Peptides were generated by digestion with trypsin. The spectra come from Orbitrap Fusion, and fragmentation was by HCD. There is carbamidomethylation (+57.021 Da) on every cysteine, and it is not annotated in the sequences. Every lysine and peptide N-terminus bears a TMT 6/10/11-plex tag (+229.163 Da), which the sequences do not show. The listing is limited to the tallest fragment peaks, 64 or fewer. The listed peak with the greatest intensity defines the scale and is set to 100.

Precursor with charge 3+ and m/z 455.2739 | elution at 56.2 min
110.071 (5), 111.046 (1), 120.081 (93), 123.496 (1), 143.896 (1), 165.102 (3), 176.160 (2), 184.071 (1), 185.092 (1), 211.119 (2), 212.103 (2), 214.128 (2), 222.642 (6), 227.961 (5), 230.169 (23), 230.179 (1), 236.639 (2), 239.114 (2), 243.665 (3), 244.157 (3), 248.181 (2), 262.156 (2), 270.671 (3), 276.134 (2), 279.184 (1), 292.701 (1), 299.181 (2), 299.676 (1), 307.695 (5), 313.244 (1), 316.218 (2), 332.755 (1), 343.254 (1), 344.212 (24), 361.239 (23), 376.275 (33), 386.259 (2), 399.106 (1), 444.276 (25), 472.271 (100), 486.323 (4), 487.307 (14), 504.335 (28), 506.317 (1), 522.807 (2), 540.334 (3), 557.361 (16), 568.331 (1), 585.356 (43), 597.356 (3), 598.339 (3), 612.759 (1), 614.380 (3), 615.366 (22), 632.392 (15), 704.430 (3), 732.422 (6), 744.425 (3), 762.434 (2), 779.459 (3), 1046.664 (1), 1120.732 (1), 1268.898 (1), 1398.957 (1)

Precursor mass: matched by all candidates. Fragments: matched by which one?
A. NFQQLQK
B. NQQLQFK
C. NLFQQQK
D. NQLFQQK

Choose D, NQLFQQK.

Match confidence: 99%
Matched peaks:
- 120.081: immonium F
- 230.169: whole tag
- 244.157: y(2)-NH3++
- 276.134: internal-FQ
- 316.218: a(1)
- 344.212: b(1)
- 376.275: y(1)
- 444.276: a(2)
- 472.271: b(2)
- 486.323: y(2)-H2O
- 487.307: y(2)-NH3
- 504.335: y(2)
- 557.361: a(3)
- 568.331: b(3)-NH3
- 585.356: b(3)
- 614.380: y(3)-H2O
- 615.366: y(3)-NH3
- 632.392: y(3)
- 704.430: a(4)
- 732.422: b(4)
- 762.434: y(4)-NH3
- 779.459: y(4)